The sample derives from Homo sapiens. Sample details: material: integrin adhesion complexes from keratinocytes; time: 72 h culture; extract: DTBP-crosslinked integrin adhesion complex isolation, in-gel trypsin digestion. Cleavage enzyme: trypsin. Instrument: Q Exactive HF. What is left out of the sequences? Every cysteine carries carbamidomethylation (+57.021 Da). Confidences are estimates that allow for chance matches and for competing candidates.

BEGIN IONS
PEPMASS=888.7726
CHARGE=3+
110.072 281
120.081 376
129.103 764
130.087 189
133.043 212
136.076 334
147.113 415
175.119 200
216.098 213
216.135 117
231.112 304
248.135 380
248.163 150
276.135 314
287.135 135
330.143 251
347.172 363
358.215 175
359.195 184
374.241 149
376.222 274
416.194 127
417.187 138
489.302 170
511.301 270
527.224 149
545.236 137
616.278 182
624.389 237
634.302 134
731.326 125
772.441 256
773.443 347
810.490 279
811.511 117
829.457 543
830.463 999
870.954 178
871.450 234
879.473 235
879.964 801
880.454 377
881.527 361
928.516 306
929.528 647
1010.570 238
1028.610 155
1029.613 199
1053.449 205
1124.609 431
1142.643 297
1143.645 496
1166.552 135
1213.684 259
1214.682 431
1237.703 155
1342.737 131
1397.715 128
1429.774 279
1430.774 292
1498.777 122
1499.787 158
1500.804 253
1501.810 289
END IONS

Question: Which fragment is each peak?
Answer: y1 at 147.11 | y3 at 374.24 | y4 at 511.30 | y5 at 624.39 | y7 at 810.49 | y8 at 881.53 | y9 at 1010.57 | y10 at 1124.61 | y11 at 1237.70 | y12 at 1397.72 | y13 at 1498.78 | y15(2+) at 870.95 | b9 at 1053.45 | b9(2+) at 527.22 | b10 at 1166.55 | b11(2+) at 634.30 | y1-18 at 129.10 | y1-17 at 130.09 | immonium H at 110.07 | immonium F at 120.08 | immonium C(cam) at 133.04 | y15(2+) M+1 at 871.45 | y13 M+1 at 1499.79

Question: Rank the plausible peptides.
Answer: FSKVEDM[Oxidation]AELTCLNEASVLHNLK (0.99)